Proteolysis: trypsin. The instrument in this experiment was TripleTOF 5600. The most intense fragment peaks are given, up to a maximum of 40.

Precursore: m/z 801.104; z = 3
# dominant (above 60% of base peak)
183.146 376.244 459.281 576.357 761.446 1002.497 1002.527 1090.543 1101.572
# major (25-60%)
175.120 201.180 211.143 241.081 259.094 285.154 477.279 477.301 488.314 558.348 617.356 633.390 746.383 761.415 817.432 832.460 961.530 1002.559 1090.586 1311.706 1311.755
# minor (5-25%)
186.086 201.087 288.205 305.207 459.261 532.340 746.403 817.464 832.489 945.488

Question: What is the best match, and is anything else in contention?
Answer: (+304.21)-ATVGQAEEPIVGQAEETVLR (99%)

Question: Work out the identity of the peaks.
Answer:
- 175.120: y1
- 186.086: int GQ
- 201.087: int AE
- 211.143: int PI
- 241.081: int EE-18
- 259.094: int EE
- 285.154: int VGQ
- 288.205: y2
- 376.244: b1
- 459.281: b2-18
- 477.301: b2
- 488.314: y4
- 558.348: b3-18
- 576.357: b3
- 617.356: y5
- 633.390: b4
- 746.403: y6
- 761.446: b5
- 817.432: y7
- 832.489: b6
- 945.488: y8
- 961.530: b7
- 1002.527: y9
- 1090.586: b8
- 1101.572: y10
- 1311.706: y12

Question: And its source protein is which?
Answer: A-kinase anchor protein 5 (Akap5, P24587), residues 580 to 599.

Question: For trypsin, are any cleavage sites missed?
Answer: No.

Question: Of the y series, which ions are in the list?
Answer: y1, y2, y4, y5, y6, y7, y8, y9, y10 and y12.